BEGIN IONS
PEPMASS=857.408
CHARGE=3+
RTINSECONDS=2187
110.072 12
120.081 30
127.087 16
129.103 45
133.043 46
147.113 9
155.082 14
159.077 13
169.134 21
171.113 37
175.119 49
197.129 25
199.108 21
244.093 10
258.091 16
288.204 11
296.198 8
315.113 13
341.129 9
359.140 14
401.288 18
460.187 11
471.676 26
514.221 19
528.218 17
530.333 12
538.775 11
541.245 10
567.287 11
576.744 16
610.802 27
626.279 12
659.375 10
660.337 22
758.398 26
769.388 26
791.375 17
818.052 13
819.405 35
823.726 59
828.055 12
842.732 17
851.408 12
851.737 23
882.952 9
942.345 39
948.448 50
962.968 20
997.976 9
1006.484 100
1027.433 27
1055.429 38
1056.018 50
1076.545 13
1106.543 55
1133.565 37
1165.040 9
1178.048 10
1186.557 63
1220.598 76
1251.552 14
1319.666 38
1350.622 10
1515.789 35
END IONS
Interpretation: unknown
Observed mass: 2569.202 Da

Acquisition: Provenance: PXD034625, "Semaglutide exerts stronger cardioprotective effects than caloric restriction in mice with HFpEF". This sample is of Mus musculus origin. Proteins from plasma digested with trypsin, peptides fractionated offline (Dionex Ultimate 3000), separated by Easy-nLC 1200 and measured on Orbitrap Exploris 480 or Q Exactive HF; DDA library runs, DIA for samples. Experimental condition: material: blood plasma. Protein cleavage by trypsin. Fragmented by HCD.